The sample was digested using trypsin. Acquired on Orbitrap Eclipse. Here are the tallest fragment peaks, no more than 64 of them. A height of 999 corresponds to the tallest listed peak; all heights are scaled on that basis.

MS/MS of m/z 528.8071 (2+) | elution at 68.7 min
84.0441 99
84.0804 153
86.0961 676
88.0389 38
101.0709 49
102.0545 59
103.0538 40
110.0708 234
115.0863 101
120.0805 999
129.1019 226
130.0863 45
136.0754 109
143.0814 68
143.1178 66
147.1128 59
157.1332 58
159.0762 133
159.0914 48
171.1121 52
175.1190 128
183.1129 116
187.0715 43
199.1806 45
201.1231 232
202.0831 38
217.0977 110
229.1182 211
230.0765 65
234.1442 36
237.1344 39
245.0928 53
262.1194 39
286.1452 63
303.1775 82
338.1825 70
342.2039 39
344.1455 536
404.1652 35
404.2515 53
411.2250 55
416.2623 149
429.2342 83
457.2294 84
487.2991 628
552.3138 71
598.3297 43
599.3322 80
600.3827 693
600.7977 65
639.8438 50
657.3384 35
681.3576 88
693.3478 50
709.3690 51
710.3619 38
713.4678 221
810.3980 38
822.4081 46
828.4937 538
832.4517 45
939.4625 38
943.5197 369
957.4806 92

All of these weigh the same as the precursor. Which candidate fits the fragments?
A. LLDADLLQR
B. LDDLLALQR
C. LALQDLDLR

Answer: B

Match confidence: very strong, 99%
Annotated peaks: 175.1190: y1 | 303.1775: y2 | 416.2623: y3 | 487.2991: y4 | 600.3827: y5 | 713.4678: y6 | 828.4937: y7 | 943.5197: y8 | 229.1182: b2 | 344.1455: b3 | 457.2294: b4 | 201.1231: a2 | 429.2342: a4 | 342.2039: internal-DLL | 84.0441: immonium Q-NH3 | 86.0961: immonium L/I | 88.0389: immonium D | 101.0709: immonium Q